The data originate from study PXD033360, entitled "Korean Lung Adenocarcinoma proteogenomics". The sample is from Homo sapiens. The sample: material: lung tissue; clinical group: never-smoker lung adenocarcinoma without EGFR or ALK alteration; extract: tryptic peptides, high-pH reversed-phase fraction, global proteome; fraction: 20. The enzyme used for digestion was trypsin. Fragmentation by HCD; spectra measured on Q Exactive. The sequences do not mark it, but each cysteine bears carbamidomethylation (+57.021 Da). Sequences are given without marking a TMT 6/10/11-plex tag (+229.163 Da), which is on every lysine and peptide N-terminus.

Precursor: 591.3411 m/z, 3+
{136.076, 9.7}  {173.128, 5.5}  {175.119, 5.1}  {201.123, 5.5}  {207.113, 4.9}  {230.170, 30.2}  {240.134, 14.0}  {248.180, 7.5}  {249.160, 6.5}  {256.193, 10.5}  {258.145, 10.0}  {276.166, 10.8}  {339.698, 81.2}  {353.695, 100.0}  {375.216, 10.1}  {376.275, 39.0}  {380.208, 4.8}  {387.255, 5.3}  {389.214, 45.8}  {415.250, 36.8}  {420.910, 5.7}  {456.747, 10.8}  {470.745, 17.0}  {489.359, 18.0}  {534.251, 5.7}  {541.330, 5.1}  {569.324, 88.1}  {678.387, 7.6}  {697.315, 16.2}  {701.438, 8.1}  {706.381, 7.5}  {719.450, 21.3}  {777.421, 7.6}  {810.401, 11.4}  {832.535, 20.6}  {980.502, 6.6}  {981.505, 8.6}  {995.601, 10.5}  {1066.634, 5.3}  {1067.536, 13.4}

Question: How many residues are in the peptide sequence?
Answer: The peptide is 12 residues long.

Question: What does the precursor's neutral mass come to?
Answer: 1771.001 Da = 3 × (m/z − 1.00728).

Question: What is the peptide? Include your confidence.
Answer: GQPGHAYLETLK
Posterior probability: 0.99

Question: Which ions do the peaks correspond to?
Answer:
- imm Y, 136.076
- whole tag, 230.170
- b5++, 353.695
- y1, 376.275
- b6-H2O++, 380.208
- a2, 387.255
- b6++, 389.214
- b2, 415.250
- y9+++, 420.910
- b7++, 470.745
- y2, 489.359
- a4, 541.330
- b4, 569.324
- a5, 678.387
- y4-H2O, 701.438
- b5, 706.381
- y4, 719.450
- b6, 777.421
- y5, 832.535
- y6, 995.601
- y7, 1066.634